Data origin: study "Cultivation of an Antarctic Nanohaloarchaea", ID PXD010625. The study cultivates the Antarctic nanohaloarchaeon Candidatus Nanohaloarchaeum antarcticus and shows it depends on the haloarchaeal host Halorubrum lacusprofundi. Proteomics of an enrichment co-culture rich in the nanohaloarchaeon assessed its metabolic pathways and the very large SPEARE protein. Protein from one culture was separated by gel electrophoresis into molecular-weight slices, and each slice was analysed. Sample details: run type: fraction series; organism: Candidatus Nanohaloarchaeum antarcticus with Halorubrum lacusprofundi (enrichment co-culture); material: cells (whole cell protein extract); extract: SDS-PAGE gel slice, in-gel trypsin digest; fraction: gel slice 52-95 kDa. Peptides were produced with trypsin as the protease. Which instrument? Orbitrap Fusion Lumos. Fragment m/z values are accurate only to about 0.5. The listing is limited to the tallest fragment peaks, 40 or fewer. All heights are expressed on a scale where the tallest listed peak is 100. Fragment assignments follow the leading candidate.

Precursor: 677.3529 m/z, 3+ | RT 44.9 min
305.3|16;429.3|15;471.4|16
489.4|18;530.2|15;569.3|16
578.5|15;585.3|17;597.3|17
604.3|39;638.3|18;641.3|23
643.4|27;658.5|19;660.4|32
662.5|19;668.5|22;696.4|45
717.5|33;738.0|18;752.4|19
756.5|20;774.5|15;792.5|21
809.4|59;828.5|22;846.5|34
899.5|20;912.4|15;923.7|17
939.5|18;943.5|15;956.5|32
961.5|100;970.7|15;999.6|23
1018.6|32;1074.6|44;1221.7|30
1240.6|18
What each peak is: y3 +ASK at 305.3 | y5 +AI at 489.4 | y6 +D at 604.3 | y8 +EI at 846.5 | y9 +D at 961.5 | y10 +I at 1074.6 | y11 +F at 1221.7 | b3 +[Carbamidomethyl]-ENQ at 429.3 | b5 +PA at 597.3 | b6 +V at 696.4 | b7 +L at 809.4 | b8 +F at 956.5 | y5-H2O at 471.4 | y8-H2O at 828.5 | y9-H2O at 943.5 | b8-NH3 at 939.5 | a5 at 569.3 | y7 or y13++ at 717.5 | y15-H2O++ or b7-NH3 at 792.5
Possible peptides:
1) [Carbamidomethyl]-ENQPAVLFIDEIDAIASK - 0.70
Measured neutral mass: 2029.037 Da